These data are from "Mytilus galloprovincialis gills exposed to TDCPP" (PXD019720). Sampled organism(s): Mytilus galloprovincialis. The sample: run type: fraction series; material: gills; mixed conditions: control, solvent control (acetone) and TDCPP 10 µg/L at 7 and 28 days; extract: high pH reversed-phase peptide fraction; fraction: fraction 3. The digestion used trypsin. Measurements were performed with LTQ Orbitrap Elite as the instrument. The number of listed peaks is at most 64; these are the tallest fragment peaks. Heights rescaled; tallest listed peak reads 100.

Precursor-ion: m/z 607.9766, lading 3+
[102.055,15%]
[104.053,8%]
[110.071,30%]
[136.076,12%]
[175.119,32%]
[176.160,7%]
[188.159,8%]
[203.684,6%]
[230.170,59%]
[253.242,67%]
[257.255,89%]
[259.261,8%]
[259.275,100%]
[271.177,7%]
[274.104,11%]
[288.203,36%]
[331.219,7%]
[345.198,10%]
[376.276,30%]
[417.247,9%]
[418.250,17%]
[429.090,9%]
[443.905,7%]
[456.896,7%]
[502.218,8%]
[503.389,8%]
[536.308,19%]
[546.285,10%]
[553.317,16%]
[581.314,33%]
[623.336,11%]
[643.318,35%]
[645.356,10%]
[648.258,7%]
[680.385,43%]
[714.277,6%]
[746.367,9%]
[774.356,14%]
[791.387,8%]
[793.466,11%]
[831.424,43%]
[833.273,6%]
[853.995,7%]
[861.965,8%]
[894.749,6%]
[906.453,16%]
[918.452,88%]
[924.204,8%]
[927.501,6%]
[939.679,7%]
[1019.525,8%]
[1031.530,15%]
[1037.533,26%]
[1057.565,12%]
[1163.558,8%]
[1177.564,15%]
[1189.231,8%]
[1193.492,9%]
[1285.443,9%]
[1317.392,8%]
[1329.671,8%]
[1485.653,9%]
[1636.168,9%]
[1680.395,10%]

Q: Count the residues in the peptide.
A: 13 residues.

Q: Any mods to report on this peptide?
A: Yes. Modification(s): a TMT 6/10/11-plex tag on the N-terminus and carbamidomethylation on C2.

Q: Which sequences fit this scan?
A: [TMT6plex]-RC[Carbamidomethyl]NMLSGEVEELR 99%

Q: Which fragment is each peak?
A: 102.06 -> E immonium; 104.05 -> M immonium; 175.12 -> y1; 230.17 -> tag ion; 271.18 -> y2-NH3; 274.10 -> int(SGE); 288.20 -> y2; 417.25 -> y3; 546.29 -> y4; 643.32 -> b3-NH3; 645.36 -> y5; 774.36 -> b4-NH3; 791.39 -> b4; 831.42 -> y7; 918.45 -> y8; 1031.53 -> y9; 1177.56 -> b8